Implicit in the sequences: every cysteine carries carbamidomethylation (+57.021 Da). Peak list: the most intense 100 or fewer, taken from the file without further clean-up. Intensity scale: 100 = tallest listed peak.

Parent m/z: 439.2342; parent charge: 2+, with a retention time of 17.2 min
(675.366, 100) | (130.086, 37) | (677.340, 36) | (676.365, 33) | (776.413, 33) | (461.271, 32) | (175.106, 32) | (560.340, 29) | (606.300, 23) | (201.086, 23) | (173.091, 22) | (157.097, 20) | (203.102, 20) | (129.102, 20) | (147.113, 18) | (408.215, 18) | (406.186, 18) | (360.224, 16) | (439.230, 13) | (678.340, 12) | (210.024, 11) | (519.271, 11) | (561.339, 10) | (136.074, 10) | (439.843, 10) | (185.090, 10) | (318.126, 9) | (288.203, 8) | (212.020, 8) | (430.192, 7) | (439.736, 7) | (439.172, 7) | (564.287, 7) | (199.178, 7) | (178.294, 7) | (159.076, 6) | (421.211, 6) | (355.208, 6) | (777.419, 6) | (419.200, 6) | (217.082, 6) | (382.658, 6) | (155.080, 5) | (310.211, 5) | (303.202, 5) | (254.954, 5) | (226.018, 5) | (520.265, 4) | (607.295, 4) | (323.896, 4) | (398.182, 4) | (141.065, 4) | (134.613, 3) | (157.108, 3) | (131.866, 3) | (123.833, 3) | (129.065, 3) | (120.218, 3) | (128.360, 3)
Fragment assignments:
  129.10 y1-H2O
  130.09 y1-NH3
  141.07 internal TG-H2O
  147.11 y1
  157.10 internal GV
  159.08 internal TG
  175.11 a2
  185.09 b2-H2O
  203.10 b2
  217.08 internal TD
  303.20 y3
  318.13 b3
  360.22 y4
  439.23 precursor++
  439.74 precursor++ isotope
  461.27 y5
  560.34 y6
  561.34 y6 isotope
  675.37 y7
  676.37 y7 isotope
  776.41 y8
  777.42 y8 isotope
Sequence: TTDVTGGVK - 99%
Chemical formula: C36H64N10O15
Cleavages seen: 7 of 8
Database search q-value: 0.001

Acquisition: Proteolysis: trypsin. Setup: LTQ Orbitrap Elite, HCD.